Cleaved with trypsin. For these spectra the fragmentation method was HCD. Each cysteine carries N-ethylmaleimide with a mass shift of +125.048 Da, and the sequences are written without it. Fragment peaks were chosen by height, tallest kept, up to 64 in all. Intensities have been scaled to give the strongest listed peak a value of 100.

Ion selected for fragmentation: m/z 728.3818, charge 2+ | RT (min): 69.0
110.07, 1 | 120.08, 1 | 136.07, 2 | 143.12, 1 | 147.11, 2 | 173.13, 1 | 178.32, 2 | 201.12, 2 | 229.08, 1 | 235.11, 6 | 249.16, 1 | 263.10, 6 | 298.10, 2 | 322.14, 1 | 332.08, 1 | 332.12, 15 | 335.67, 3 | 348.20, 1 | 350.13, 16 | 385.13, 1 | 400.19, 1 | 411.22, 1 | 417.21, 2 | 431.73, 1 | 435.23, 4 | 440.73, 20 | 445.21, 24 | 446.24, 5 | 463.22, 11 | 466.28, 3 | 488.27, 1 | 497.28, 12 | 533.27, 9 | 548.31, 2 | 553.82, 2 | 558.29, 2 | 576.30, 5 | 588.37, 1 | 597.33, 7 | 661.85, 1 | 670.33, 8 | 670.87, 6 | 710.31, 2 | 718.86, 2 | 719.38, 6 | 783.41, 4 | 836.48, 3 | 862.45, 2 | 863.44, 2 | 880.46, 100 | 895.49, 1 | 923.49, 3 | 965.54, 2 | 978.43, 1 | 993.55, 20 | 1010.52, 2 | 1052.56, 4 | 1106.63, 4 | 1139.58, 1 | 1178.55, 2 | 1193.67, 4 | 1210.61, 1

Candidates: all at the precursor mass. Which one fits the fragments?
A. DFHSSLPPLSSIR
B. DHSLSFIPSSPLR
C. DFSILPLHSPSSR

Candidate C. b and y ions with a match: 4 for A, 1 for B and 20 for C.

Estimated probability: 99%
Assigned peaks:
880.46 → y8
445.21 → b4-H2O
993.55 → y9
440.73 → y8^2
350.13 → b3
332.12 → b3-H2O
497.28 → y9^2
463.22 → b4
533.27 → y5
670.33 → y6
597.33 → y11^2
263.10 → b2
670.87 → y12^2
719.38 → prec-H2O^2
235.11 → a2
576.30 → b5
446.24 → y4
1193.67 → y11
1106.63 → y10
783.41 → y7
435.23 → a4
335.67 → y6^2
923.49 → b8
558.29 → b5-H2O
553.82 → y10^2
1010.52 → b9
548.31 → a5
863.44 → y8-NH3
201.12 → int SI
862.45 → y8-H2O
120.08 → imm(F)
173.13 → int SI-CO
110.07 → imm(H)
488.27 → y9-H2O^2
431.73 → y8-H2O^2
322.14 → a3